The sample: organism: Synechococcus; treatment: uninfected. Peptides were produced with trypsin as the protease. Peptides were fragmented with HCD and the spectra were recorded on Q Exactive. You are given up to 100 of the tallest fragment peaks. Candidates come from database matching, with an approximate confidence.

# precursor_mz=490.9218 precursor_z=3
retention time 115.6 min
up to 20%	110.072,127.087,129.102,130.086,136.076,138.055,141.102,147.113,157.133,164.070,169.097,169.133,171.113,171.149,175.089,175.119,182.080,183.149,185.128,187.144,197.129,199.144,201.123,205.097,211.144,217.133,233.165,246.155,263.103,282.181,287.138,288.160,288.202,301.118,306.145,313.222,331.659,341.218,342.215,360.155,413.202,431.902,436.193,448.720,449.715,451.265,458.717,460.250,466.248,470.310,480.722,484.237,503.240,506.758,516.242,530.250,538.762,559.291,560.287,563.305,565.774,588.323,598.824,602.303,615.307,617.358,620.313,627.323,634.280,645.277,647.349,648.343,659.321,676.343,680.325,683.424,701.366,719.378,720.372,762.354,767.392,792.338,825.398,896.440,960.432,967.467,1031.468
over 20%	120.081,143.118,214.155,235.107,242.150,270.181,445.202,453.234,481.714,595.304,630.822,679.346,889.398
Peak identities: 175.119 (y1); 246.155 (y2); 530.250 (y4); 645.277 (y5); 792.338 (y6); 889.398 (y7); 445.202 (y7(2+)); 960.432 (y8); 480.722 (y8(2+)); 1031.468 (y9); 516.242 (y9(2+)); 565.774 (y10(2+)); 615.307 (y11(2+)); 171.113 (b1); 242.150 (b2); 341.218 (b3); 466.248 (y4-64); 825.398 (y7-64); 413.202 (y7-64(2+)); 436.193 (y7-18(2+)); 896.440 (y8-64); 448.720 (y8-64(2+)); 484.237 (y9-64(2+)); 143.118 (a1); 214.155 (a2); 313.222 (a3); 270.181 (internal AVV); 360.155 (internal PFD); 110.072 (H immonium); 120.081 (F immonium)
Suggested sequence: (+57.02)-LAVVAAPFDHM(+15.99)AR, 70%